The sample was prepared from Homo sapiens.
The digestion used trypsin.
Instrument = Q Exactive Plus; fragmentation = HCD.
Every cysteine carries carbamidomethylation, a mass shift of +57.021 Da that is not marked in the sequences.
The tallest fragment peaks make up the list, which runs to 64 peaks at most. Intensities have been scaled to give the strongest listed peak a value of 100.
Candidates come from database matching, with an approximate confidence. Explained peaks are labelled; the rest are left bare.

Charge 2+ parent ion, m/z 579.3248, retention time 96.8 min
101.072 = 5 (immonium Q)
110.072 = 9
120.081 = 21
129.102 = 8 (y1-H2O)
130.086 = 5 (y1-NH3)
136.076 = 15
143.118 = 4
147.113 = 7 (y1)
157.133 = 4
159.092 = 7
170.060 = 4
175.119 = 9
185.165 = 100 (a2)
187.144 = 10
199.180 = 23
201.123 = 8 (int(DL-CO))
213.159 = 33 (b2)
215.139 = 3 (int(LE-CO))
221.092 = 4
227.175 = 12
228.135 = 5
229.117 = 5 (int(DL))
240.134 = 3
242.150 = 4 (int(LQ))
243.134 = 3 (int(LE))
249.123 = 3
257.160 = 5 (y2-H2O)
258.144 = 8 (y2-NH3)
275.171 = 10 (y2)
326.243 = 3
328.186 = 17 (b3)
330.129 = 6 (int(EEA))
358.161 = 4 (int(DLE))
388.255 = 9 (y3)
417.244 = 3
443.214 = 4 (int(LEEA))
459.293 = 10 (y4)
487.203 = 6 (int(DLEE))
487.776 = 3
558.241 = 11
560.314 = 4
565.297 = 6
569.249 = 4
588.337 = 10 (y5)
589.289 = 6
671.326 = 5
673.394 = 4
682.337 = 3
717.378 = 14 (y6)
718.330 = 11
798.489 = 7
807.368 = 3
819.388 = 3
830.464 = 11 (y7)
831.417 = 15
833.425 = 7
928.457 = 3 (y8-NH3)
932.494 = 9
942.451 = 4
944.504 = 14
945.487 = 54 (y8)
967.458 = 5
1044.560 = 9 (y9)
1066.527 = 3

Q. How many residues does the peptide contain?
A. The peptide is 10 residues long.

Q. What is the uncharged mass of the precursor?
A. The neutral mass is 1156.635 Da, from (m/z − 1.00728) × 2.

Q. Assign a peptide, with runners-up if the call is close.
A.
#1 LVDLEEALQK	99%

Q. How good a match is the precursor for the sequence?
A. The expected m/z is 579.3243, making the error +0.9 ppm.

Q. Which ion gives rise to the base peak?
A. The m/z 185.165 peak is a2, meaning the first 2 residues (LV), charge 1+, minus CO.

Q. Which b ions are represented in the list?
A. b2 and b3.